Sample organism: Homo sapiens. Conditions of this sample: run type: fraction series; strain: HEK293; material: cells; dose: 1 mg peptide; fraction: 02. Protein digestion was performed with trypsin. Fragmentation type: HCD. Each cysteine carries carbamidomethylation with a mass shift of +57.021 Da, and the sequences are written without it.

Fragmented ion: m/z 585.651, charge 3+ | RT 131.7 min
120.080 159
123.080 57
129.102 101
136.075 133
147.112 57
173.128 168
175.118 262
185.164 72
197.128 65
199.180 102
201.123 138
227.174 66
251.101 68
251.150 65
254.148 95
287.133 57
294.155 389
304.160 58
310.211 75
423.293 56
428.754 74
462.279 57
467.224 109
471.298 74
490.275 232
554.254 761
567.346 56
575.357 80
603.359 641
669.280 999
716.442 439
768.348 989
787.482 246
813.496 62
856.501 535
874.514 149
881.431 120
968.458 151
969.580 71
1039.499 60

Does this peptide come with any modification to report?
Yes, as follows: carbamylation on the N-terminus.

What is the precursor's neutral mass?
The calculation (m/z − 1.00728) × 3 returns 1753.931 Da.

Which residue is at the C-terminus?
Arginine (R)

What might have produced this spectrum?
- [Carbamyl]-LHPVILASIVDSYER [99%]

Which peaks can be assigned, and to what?
y5: 669.280
y6: 768.348
y4: 554.254
b5: 603.359
b8-H2O: 856.501
b6: 716.442
b2: 294.155
y1: 175.118
b7: 787.482
b4: 490.275
internal SI-CO: 173.128
y8: 968.458
b8: 874.514
internal SI: 201.123
imm. Y: 136.075
y7: 881.431
y3: 467.224
internal IL-CO: 199.180
a1: 129.102
internal PVI: 310.211
b8-H2O(2+): 428.754
b9-H2O: 969.580
internal SY: 251.101
internal IL: 227.174
internal PV: 197.128
y9: 1039.499
y2: 304.160
y2-NH3: 287.133
a4: 462.279
internal PVIL: 423.293

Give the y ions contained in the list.
y1, y2, y3, y4, y5, y6, y7, y8 and y9.

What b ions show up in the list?
b2, b4, b5, b6, b7 and b8.

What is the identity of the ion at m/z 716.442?
At m/z 716.442: b6, corresponding to the first 6 residues (LHPVIL), charge 1+.

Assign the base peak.
m/z 669.280 is due to y5, that is, the last 5 residues (DSYER), charge 1+.